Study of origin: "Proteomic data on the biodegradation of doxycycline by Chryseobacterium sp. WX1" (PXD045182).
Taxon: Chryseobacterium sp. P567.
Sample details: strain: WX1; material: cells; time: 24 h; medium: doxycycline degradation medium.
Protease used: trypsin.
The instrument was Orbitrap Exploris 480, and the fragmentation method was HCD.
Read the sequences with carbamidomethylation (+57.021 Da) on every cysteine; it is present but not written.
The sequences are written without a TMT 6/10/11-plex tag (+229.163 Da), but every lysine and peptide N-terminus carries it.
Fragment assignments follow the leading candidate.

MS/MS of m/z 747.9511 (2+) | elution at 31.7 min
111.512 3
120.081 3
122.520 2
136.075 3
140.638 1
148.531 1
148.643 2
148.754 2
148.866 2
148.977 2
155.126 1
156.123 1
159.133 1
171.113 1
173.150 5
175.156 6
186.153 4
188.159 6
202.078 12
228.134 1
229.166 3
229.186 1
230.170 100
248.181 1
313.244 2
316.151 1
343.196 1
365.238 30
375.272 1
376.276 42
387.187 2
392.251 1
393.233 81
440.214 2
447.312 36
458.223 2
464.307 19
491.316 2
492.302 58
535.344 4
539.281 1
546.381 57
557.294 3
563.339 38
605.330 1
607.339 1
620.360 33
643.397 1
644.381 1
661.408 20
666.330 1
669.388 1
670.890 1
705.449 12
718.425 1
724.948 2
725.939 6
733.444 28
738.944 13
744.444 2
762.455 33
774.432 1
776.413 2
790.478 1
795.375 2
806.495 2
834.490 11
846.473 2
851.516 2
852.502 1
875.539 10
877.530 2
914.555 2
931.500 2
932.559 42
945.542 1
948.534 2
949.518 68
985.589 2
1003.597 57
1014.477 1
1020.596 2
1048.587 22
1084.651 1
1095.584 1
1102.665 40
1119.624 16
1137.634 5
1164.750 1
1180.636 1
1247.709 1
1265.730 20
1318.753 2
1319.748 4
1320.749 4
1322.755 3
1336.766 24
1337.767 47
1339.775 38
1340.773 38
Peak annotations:
  136.075 immonium Y
  171.113 int(VA)
  228.134 int(VAG)
  230.170 whole tag
  316.151 int(TDV)
  343.196 int(AGLT)
  365.238 a1+
  376.276 y1+
  387.187 int(GLTD)
  393.233 b1+
  447.312 y2+
  464.307 a2+
  492.302 b2+
  535.344 a3+
  546.381 y3+
  563.339 b3+
  620.360 b4+
  643.397 y4-H2O+
  644.381 y4-NH3+
  661.408 y4+
  705.449 a5+
  733.444 b5+
  738.944 p-H2O++
  744.444 y5-H2O+
  762.455 y5+
  806.495 a6+
  834.490 b6+
  875.539 y6+
  914.555 y7-H2O+
  931.500 b7-H2O+
  932.559 y7+
  949.518 b7+
  985.589 y8-H2O+
  1003.597 y8+
  1020.596 a8+
  1048.587 b8+
  1084.651 y9-H2O+
  1102.665 y9+
  1119.624 b9+
Potential peptides: {"YVAGLTDVAK": 0.99}
Molecular formula: C63[13C]8H117N13[15N]2O19 | Theoretical neutral mass: 1493.8859 Da | Precursor error: +1.2 ppm | Intensity explained: 75% | Bond coverage: 9 of 9 | Protein match: PorT family protein (EU348_10865, A0A411DMR1) | Location: 165-174 | Residues whose order the peaks leave open: none